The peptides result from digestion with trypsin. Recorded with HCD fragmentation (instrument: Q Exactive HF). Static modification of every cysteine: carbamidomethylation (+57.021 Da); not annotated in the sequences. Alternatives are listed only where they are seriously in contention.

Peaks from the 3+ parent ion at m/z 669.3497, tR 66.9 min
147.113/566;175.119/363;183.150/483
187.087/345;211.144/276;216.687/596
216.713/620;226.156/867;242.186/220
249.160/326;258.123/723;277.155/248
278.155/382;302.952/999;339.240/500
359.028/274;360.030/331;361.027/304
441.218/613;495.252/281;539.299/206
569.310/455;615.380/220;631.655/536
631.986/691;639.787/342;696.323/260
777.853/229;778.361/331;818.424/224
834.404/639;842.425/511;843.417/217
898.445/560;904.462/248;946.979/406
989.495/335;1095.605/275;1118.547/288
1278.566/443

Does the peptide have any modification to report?
No, there is none to report.

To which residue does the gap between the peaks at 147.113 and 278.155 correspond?
Observed difference: 131.042. Matching residue: methionine (M). Residue mass: 131.040.

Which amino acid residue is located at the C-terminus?
Residue: lysine (K).

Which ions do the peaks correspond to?
y(1) at 147.113; y(2) at 278.155; y(3) at 441.218; y(4) at 569.310; y(6) at 842.425; y(7) at 989.495; y(7)^2 at 495.252; y(8) at 1118.547; y(9) at 1278.566; y(9)^2 at 639.787; y(10)^2 at 696.323; y(11)^2 at 777.853; y(12)^2 at 834.404; y(13)^2 at 898.445; y(14)^2 at 946.979; y(14)^3 at 631.655; b(2) at 211.144; b(3) at 339.240; b(5) at 615.380; a(2) at 183.150; int. PK at 226.156; int. KL at 242.186; int. LY-CO at 249.160; int. LY at 277.155; y(14)^3+i at 631.986; y(11)^2+i at 778.361

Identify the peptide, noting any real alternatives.
LPKLYLCEFCLKYMK, confident